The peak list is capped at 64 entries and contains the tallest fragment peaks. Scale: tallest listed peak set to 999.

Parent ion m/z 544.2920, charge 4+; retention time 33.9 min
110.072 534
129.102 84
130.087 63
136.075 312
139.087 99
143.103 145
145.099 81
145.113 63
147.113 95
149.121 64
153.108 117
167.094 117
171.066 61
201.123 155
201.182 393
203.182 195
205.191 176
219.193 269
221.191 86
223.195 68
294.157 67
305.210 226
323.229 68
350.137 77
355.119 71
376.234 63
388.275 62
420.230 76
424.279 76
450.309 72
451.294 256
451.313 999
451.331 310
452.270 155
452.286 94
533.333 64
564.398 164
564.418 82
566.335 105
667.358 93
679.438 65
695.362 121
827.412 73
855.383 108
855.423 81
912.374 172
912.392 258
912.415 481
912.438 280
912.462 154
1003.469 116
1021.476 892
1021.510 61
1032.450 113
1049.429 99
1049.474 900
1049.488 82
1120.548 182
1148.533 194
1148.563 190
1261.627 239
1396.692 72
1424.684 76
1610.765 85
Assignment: [+304.2054]-FNEC[+57.0215]GHVLYADIK[+304.2054] (high)
Modified residues: an iTRAQ 8-plex tag on the N-terminus, carbamidomethylation on C4 and an iTRAQ 8-plex tag on K13; Formula: C84[13C]14H152N24[15N]2O27S; Precursor mass error: -2.9 ppm; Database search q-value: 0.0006; From protein: RRM domain-containing protein (HNRNPM, A0ABI7ZIK1); Precursor neutral mass: 2173.139 Da; Order not fixed by the main ion series: none
Fragment ions:
110.072 534 immonium H
129.102 84 ?
130.087 63 ?
136.075 312 immonium Y
139.087 99 ?
143.103 145 ?
145.099 81 ?
145.113 63 ?
147.113 95 ?
149.121 64 ?
153.108 117 ?
167.094 117 ?
171.066 61 ?
201.123 155 ?
201.182 393 ?
203.182 195 ?
205.191 176 ?
219.193 269 ?
221.191 86 ?
223.195 68 ?
294.157 67 int. GHV
305.210 226 cleaved tag
323.229 68 ?
350.137 77 ?
355.119 71 int. C[+57.0215]GH
376.234 63 ?
388.275 62 ?
420.230 76 ?
424.279 76 a_1
450.309 72 ?
451.294 256 ?
451.313 999 y_1
451.331 310 ?
452.270 155 ?
452.286 94 b_1
533.333 64 ?
564.398 164 y_2
564.418 82 ?
566.335 105 b_2
667.358 93 ?
679.438 65 y_3
695.362 121 b_3
827.412 73 ?
855.383 108 b_4
855.423 81 ?
912.374 172 ?
912.392 258 ?
912.415 481 b_5
912.438 280 ?
912.462 154 ?
1003.469 116 ?
1021.476 892 a_6
1021.510 61 ?
1032.450 113 b_6-NH3
1049.429 99 ?
1049.474 900 b_6
1049.488 82 ?
1120.548 182 a_7
1148.533 194 b_7
1148.563 190 ?
1261.627 239 b_8
1396.692 72 a_9
1424.684 76 b_9
1610.765 85 b_11

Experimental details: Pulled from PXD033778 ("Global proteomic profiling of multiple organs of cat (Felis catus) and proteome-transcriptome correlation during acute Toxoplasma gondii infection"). The sample under study is from Felis catus. Sample details: time: 7 days post-infection. The proteins were cleaved with trypsin. Instrument: TripleTOF 5600.